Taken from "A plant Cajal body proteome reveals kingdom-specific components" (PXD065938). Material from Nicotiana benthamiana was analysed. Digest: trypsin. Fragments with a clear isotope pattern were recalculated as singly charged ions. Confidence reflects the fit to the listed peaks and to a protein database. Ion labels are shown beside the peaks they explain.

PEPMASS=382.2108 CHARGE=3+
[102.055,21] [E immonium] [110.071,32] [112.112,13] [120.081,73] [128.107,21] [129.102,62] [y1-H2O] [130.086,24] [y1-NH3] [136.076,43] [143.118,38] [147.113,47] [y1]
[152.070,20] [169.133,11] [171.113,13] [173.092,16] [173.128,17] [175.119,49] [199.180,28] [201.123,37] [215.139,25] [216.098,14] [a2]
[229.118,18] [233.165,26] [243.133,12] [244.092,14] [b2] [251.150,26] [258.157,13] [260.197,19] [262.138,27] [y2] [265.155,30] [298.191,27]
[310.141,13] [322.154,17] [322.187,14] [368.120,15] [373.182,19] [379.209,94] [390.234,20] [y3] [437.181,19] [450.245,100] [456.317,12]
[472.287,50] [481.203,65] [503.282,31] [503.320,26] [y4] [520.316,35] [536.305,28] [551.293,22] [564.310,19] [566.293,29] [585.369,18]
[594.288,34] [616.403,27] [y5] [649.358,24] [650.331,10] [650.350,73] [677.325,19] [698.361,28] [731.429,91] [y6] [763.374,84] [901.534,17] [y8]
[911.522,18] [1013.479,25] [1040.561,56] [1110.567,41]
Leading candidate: NEGIDLLKDK
ID confidence: 0.99
PTMs: none; Formula: C49H85N13O18; Monoisotopic mass: 1143.6136 Da; Mass error: -2.6 ppm; Backbone bonds with an ion: 7 of 9; Stretches of unproven order: N1-E2, G3-I4